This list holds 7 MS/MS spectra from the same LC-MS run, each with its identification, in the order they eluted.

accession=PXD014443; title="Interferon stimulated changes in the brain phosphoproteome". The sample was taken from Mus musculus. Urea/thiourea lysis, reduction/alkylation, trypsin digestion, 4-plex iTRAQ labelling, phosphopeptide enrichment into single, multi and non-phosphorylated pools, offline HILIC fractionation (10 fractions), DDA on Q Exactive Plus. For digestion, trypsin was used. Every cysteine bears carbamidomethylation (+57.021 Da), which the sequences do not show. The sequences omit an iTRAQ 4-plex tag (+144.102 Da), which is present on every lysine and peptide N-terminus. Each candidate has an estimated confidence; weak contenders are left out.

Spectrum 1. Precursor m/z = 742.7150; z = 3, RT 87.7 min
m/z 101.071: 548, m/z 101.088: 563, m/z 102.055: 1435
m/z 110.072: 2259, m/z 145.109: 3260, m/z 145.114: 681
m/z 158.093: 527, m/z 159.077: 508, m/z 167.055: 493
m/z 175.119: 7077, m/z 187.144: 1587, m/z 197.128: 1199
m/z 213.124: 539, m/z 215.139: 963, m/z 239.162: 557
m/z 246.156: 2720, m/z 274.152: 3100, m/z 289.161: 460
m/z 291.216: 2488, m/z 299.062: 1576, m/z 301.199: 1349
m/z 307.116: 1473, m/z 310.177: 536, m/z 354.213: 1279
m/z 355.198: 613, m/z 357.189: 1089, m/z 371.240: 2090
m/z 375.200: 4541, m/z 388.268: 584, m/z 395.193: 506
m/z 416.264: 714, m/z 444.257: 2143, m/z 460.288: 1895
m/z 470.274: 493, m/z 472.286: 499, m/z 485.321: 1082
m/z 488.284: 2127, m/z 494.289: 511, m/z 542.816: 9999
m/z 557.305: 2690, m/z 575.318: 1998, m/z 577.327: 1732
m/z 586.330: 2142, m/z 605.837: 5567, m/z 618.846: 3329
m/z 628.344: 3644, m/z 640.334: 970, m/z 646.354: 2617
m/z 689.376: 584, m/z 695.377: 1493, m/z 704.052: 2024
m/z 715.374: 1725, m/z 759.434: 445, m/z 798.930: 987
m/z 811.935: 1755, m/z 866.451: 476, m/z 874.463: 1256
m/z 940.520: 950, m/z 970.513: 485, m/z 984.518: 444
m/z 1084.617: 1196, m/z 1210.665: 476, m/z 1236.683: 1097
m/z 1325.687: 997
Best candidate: ETISAIDTS(+79.97)PKENTPVR
Confidence in the match: 98%
Other candidates: none in contention
Bond coverage: 14 of 16
Assigned peaks: 542.816 -> y8++, 175.119 -> y1, 375.200 -> b2, 628.344 -> b5-H2O, 145.109 -> whole tag, 274.152 -> b1, 246.156 -> a1, 557.305 -> b4-H2O, 646.354 -> b5, 586.330 -> y5, 488.284 -> b3, 371.240 -> y3, 575.318 -> b4, 460.288 -> a3, 577.327 -> y9-H3PO4++, 715.374 -> y6, 187.144 -> int(TI-CO), 102.055 -> imm E, 354.213 -> y3-NH3, 874.463 -> b7, 197.128 -> int(PV), 1084.617 -> y8, 357.189 -> b2-H2O, 215.139 -> int(TI), 158.093 -> y1-NH3, 494.289 -> y7++, 159.077 -> int(SA), 472.286 -> y4, 470.274 -> b3-H2O, 759.434 -> b6

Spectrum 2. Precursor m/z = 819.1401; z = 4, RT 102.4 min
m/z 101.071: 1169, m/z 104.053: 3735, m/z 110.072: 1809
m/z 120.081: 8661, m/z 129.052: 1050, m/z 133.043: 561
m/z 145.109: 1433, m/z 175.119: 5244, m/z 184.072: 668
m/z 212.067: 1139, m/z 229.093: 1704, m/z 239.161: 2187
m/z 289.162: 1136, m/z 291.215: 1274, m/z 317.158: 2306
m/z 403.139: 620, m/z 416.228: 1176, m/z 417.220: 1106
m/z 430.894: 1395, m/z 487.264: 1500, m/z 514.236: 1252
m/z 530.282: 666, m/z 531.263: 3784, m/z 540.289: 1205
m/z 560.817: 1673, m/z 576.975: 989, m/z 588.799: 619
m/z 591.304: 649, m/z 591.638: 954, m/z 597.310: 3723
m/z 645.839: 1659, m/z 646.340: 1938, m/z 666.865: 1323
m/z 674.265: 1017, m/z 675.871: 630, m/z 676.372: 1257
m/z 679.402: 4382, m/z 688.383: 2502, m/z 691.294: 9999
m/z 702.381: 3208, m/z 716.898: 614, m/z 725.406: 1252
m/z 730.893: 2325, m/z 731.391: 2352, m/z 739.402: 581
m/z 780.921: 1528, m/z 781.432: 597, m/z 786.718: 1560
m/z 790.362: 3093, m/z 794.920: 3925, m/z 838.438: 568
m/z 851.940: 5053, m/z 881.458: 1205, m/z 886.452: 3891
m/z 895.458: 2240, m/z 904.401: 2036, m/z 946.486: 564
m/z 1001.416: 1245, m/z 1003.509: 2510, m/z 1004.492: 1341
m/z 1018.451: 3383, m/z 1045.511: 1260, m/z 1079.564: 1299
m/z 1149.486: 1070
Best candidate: KFDERDNPLGQNSFSTMNNVCNQNR
Confidence in the match: 99%
Other candidates: none in contention
Bond coverage: 18 of 24
Assigned peaks: 691.294 -> y5, 120.081 -> imm F, 175.119 -> y1, 851.940 -> b12++, 679.402 -> b3, 794.920 -> b11++, 886.452 -> b13-H2O++, 531.263 -> y4, 104.053 -> imm M, 597.310 -> b7++, 1018.451 -> y8, 702.381 -> b9++, 790.362 -> y6, 1003.509 -> b15-H2O++, 731.391 -> b10++ iso1, 730.893 -> b10++, 895.458 -> b13++, 904.401 -> y7, 646.340 -> b8++ iso1, 229.093 -> int(NN), 645.839 -> b8++, 145.109 -> whole tag, 430.894 -> b8+++, 1079.564 -> b6, 514.236 -> y4-NH3, 1001.416 -> y8-NH3, 540.289 -> b6++, 101.071 -> imm Q, 289.162 -> y2, 417.220 -> y3, 1149.486 -> y9, 674.265 -> y5-NH3, 530.282 -> b11+++, 403.139 -> int(CNQ), 588.799 -> b7-NH3++, 133.043 -> imm C(cam)

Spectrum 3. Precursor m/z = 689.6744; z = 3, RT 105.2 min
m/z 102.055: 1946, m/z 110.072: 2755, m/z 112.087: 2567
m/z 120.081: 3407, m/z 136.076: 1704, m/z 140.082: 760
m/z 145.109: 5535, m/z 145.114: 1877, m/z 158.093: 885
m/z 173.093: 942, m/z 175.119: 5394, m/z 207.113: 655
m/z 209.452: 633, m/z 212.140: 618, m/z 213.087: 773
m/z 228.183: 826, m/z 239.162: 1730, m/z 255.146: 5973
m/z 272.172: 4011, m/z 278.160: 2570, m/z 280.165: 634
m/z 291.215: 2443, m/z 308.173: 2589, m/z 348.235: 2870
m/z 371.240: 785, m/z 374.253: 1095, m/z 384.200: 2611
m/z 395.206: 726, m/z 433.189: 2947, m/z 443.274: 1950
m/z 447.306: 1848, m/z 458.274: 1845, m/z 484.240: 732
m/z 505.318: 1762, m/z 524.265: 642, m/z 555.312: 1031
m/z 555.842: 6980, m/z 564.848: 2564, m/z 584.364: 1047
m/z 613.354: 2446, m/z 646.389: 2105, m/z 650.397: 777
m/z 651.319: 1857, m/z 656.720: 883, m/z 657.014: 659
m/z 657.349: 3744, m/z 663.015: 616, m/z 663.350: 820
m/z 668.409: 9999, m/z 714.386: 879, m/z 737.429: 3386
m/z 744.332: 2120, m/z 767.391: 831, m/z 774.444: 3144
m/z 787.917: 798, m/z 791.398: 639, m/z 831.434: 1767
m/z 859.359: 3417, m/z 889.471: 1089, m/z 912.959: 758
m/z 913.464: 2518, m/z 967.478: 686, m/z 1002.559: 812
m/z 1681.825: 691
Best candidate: YSFSDDTKS(+79.97)PLSVPR
Confidence in the match: 99%
Other candidates: none in contention
Bond coverage: 9 of 14
Assigned peaks: 668.409 -> y6, 555.842 -> y9-H3PO4++, 255.146 -> y2-NH3, 145.109 -> whole tag, 175.119 -> y1, 272.172 -> y2, 859.359 -> b6, 120.081 -> imm F, 737.429 -> y7-H3PO4, 308.173 -> b1, 112.087 -> imm R-NH3, 613.354 -> y10-H3PO4++, 744.332 -> b5, 651.319 -> b9-H3PO4++, 458.274 -> y4, 831.434 -> y14-H3PO4++, 505.318 -> y8-H3PO4++, 136.076 -> imm Y, 374.253 -> int(TK), 158.093 -> y1-NH3, 714.386 -> y12-H3PO4++, 787.917 -> y13-H3PO4++, 371.240 -> y3, 650.397 -> y6-H2O, 395.206 -> b2, 657.014 -> prec-H3PO4+++, 524.265 -> b3-H2O

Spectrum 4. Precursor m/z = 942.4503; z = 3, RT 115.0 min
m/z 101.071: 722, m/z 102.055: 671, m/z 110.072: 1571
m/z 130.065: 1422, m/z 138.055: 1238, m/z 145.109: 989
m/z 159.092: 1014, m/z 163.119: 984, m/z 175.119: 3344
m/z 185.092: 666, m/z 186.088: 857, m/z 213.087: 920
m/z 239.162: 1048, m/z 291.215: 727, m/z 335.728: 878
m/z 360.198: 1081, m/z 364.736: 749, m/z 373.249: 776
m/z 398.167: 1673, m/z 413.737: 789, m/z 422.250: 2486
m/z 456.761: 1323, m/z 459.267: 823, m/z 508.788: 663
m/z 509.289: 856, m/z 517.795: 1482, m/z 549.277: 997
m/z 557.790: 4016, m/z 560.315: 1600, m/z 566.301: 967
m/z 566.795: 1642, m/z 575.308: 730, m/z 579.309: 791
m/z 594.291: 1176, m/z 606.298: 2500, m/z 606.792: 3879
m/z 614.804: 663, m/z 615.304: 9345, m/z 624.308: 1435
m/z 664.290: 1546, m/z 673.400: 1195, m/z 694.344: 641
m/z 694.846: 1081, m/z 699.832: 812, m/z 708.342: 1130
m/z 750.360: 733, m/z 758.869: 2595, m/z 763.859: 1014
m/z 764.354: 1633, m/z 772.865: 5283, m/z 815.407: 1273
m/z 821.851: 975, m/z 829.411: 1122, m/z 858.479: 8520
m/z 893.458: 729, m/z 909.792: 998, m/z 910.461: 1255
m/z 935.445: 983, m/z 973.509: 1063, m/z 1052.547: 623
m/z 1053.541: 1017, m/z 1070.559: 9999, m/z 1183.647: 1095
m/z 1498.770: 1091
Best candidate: TLGRRDS(+79.97)SDDWEIPDGQITVGQR
Confidence in the match: 90%
Other candidates: TLGRRDSS(+79.97)DDWEIPDGQITVGQR [5%]
The site of the modification is ambiguous.
Bond coverage: 12 of 22
Assigned peaks, assuming the first: 1070.559 -> y10, 615.304 -> b10-H3PO4++, 858.479 -> y8, 772.865 -> b12-H3PO4++, 557.790 -> b9-H3PO4++, 175.119 -> y1, 422.250 -> b6++, 398.167 -> int(PDGQ), 560.315 -> y5, 664.290 -> b10++, 456.761 -> b7-H3PO4++, 673.400 -> y6, 708.342 -> b11-H3PO4++, 829.411 -> b13-H3PO4++, 1183.647 -> y11, 1498.770 -> y13, 360.198 -> y3, 973.509 -> y9, 1053.541 -> y10-NH3, 159.092 -> imm W, 909.792 -> prec-H3PO4+++, 145.109 -> whole tag, 935.445 -> b15-H3PO4++, 821.851 -> b12++, 213.087 -> int(PD), 186.088 -> int(GQ), 459.267 -> y4, 413.737 -> b6-NH3++, 364.736 -> b5++, 101.071 -> imm Q, 102.055 -> imm E, 185.092 -> int(PD-CO), 1052.547 -> y10-H2O

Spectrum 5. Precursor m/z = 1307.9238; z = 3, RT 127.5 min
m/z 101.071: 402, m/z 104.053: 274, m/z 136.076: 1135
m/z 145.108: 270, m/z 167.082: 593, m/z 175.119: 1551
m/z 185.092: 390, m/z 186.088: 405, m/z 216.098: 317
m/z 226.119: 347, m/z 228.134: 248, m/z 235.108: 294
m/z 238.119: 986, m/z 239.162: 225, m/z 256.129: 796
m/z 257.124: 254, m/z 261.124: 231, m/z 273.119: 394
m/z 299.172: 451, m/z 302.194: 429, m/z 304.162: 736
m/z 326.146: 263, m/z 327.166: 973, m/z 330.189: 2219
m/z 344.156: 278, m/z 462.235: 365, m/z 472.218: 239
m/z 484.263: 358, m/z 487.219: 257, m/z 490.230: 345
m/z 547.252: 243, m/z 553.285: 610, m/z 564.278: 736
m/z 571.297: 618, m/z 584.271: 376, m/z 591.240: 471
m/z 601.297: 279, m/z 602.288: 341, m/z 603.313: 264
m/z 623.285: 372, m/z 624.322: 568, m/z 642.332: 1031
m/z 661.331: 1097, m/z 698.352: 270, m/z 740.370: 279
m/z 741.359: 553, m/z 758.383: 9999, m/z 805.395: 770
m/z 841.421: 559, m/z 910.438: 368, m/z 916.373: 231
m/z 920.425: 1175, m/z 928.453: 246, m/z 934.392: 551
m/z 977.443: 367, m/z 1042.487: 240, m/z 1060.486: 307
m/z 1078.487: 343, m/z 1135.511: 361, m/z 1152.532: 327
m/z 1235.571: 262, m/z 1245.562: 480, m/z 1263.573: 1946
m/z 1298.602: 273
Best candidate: GQPGSAYDGTGQPSAAYLSMSQGAVANANST(+79.97)PPPYER
Confidence in the match: 90%
Other candidates: GQPGSAYDGTGQPSAAYLSMSQGAVANANS(+79.97)TPPPYER [5%]
The site of the modification is ambiguous.
Bond coverage: 15 of 36
Assigned peaks, assuming the first: 758.383 -> y6, 330.189 -> b2, 1263.573 -> b12, 175.119 -> y1, 920.425 -> b8, 136.076 -> imm Y, 661.331 -> y5, 642.332 -> b6, 238.119 -> int(PSA-H2O), 327.166 -> int(PSAA), 256.129 -> int(PSA), 805.395 -> b7, 304.162 -> y2, 564.278 -> y4, 571.297 -> b5, 553.285 -> b5-H2O, 167.082 -> int(PS-H2O), 624.322 -> b6-H2O, 841.421 -> y7-H3PO4, 741.359 -> y6-NH3, 1245.562 -> b12-H2O, 591.240 -> int(PGSAYD), 299.172 -> int(GAVA), 302.194 -> a2, 186.088 -> int(GQ), 101.071 -> imm Q, 273.119 -> int(SQG), 185.092 -> int(PS), 584.271 -> int(PPPYE), 977.443 -> b9, 1135.511 -> b11, 484.263 -> b4, 226.119 -> int(QP), 490.230 -> int(PSAAY), 1078.487 -> b10, 216.098 -> int(SQ), 1060.486 -> b10-H2O, 235.108 -> int(AY), 740.370 -> y6-H2O, 344.156 -> int(GTGQ), 104.053 -> imm M, 1298.602 -> y12-H3PO4, 145.108 -> whole tag, 603.313 -> int(PSAAYL), 1235.571 -> a12, 487.219 -> int(PPYE), 257.124 -> int(QGA), 228.134 -> int(GAV), 928.453 -> y8-H3PO4, 547.252 -> y4-NH3, 1042.487 -> y9-H3PO4, 261.124 -> int(PY)

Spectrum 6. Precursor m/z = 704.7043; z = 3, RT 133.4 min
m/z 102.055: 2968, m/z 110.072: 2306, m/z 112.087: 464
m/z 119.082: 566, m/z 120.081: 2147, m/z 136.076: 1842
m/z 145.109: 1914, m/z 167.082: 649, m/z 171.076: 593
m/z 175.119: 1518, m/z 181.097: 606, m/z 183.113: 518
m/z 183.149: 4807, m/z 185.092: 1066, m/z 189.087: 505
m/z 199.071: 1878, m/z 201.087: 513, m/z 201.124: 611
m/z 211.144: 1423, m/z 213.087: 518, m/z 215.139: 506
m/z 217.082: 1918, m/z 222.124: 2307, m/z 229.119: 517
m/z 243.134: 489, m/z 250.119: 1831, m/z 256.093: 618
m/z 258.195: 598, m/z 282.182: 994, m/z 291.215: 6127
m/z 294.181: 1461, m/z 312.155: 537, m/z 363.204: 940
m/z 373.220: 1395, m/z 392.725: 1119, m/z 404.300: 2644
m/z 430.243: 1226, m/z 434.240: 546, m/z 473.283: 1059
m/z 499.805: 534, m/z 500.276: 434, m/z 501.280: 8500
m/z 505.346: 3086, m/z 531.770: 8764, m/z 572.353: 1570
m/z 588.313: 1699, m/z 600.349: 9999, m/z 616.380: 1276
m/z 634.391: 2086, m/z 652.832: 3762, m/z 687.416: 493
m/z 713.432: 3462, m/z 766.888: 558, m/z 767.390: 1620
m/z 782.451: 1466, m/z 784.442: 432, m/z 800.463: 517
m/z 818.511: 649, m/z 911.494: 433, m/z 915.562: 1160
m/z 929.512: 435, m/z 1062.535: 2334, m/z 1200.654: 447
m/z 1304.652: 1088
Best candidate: IDGAVISEST(+79.97)PIAETIK
Confidence in the match: 90%
Other candidates: IDGAVISES(+79.97)TPIAETIK [5%]
The site of the modification is ambiguous.
Bond coverage: 14 of 16
Assigned peaks, assuming the first: 600.349 -> b5, 501.280 -> b4, 291.215 -> y1, 183.149 -> int(PI-CO), 713.432 -> b6, 505.346 -> y3, 102.055 -> imm E, 404.300 -> y2, 634.391 -> y4, 217.082 -> int(SE), 145.109 -> whole tag, 199.071 -> int(SE-H2O), 572.353 -> a5, 782.451 -> b7-H2O, 211.144 -> int(PI), 373.220 -> b2, 616.380 -> y4-H2O, 430.243 -> b3, 915.562 -> y7, 473.283 -> a4, 282.182 -> int(PIA), 818.511 -> y6, 201.124 -> int(IS), 258.195 -> b1, 499.805 -> y8-H3PO4++, 183.113 -> int(IS-H2O), 800.463 -> b7, 201.087 -> int(AE), 215.139 -> int(TI), 189.087 -> int(SE-CO), 687.416 -> y5-H2O, 929.512 -> b8, 911.494 -> b8-H2O

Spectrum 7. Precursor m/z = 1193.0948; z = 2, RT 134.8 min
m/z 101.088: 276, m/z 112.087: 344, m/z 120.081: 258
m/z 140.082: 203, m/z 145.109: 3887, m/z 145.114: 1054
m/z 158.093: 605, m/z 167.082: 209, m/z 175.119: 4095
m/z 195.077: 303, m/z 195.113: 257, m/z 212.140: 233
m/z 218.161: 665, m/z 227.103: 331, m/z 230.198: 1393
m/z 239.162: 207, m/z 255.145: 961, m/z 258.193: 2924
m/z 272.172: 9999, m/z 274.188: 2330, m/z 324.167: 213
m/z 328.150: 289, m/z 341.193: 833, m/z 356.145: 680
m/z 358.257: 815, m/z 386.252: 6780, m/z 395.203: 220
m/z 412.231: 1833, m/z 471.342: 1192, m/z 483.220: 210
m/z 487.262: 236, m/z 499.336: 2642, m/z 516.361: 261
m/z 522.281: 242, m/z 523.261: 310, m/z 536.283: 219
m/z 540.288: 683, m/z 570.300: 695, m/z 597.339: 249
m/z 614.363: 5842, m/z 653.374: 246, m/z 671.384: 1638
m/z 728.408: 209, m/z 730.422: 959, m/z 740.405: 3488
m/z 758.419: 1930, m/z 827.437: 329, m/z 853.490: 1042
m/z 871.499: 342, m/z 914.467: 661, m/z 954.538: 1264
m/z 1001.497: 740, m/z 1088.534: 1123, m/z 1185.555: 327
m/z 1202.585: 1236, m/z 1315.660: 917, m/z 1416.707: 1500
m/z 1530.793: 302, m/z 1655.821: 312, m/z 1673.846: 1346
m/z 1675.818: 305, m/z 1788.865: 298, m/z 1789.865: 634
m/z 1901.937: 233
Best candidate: LQLDGSLTLNSSSSSLQAS(+79.97)PR
Confidence in the match: 99%
Other candidates: none in contention
Bond coverage: 9 of 20
Assigned peaks: 272.172 -> y2, 386.252 -> b2, 614.363 -> b4, 175.119 -> y1, 145.109 -> whole tag, 740.405 -> b6-H2O, 258.193 -> b1, 499.336 -> b3, 758.419 -> b6, 412.231 -> y4-H3PO4, 671.384 -> b5, 1416.707 -> y14-H3PO4, 230.198 -> a1, 1673.846 -> y17-H3PO4, 954.538 -> b8-H2O, 1202.585 -> y12-H3PO4, 471.342 -> a3, 1088.534 -> y11-H3PO4, 853.490 -> b7-H2O, 255.145 -> y2-NH3, 730.422 -> a6, 1315.660 -> y13-H3PO4, 341.193 -> y3-H3PO4, 358.257 -> a2, 1001.497 -> y10-H3PO4, 540.288 -> y5-H3PO4, 914.467 -> y9-H3PO4, 1789.865 -> y18-H3PO4 iso1, 158.093 -> y1-NH3, 112.087 -> imm R-NH3, 871.499 -> b7, 827.437 -> y8-H3PO4, 1788.865 -> y18-H3PO4, 597.339 -> b4-NH3, 653.374 -> b5-H2O